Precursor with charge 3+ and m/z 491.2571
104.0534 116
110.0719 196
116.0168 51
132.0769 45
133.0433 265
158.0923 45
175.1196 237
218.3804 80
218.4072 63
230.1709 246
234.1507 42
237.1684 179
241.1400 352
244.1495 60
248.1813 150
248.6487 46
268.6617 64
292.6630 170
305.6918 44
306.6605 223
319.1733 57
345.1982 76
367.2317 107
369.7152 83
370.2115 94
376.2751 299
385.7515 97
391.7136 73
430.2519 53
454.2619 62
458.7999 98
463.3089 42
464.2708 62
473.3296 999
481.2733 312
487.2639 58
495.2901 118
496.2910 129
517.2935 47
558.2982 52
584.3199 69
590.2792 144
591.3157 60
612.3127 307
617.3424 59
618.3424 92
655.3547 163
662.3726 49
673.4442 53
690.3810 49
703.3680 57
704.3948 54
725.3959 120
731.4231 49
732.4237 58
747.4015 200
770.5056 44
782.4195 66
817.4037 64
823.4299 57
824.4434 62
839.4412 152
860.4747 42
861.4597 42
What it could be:
- [TMT6plex]-AEC[Carbamidomethyl]LNPAQPSR (prob. 90%)
Modifications: a TMT 6/10/11-plex tag on the N-terminus and carbamidomethylation on C3
Molecular formula: C58[13C]4H103N18[15N]O20S
Calculated mass: 1470.7452 Da
Marked peaks:
104.0534 116 none
110.0719 196 none
116.0168 51 none
132.0769 45 none
133.0433 265 imm C(cam)
158.0923 45 y1-17
175.1196 237 y1
218.3804 80 none
218.4072 63 none
230.1709 246 whole tag
234.1507 42 none
237.1684 179 none
241.1400 352 none
244.1495 60 none
248.1813 150 none
248.6487 46 none
268.6617 64 none
292.6630 170 none
305.6918 44 none
306.6605 223 none
319.1733 57 y6-18^2
345.1982 76 none
367.2317 107 none
369.7152 83 none
370.2115 94 none
376.2751 299 none
385.7515 97 none
391.7136 73 none
430.2519 53 b2
454.2619 62 none
458.7999 98 none
463.3089 42 none
464.2708 62 none
473.3296 999 none
481.2733 312 none
487.2639 58 y4
495.2901 118 none
496.2910 129 none
517.2935 47 none
558.2982 52 y5
584.3199 69 none
590.2792 144 b3
591.3157 60 none
612.3127 307 none
617.3424 59 none
618.3424 92 none
655.3547 163 y6
662.3726 49 none
673.4442 53 none
690.3810 49 none
703.3680 57 b4
704.3948 54 none
725.3959 120 none
731.4231 49 none
732.4237 58 none
747.4015 200 none
770.5056 44 none
782.4195 66 none
817.4037 64 b5
823.4299 57 none
824.4434 62 none
839.4412 152 none
860.4747 42 none
861.4597 42 none
Likely also present: [TMT6plex]-HNMLGGC[Carbamidomethyl]PK[TMT6plex], charge 3, m/z 491.27; its peaks: y1 376.2751, y2 473.3296, b2 481.2733, b3 612.3127, y4 690.3810, b4 725.3959, y5 747.4015, b5 782.4195, b6 839.4412

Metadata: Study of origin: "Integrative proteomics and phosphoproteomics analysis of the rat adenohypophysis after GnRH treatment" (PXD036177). Species: Rattus norvegicus. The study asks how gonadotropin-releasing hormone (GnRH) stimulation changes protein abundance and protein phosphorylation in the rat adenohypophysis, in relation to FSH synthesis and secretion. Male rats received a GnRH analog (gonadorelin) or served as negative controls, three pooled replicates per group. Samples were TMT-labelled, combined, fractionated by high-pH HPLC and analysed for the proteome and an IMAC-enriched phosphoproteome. Sample details: material: adenohypophysis; multiplexed conditions: negative control and GnRH (gonadorelin) treated. Enzyme: trypsin. Instrument: Q Exactive HF (fragmentation by HCD).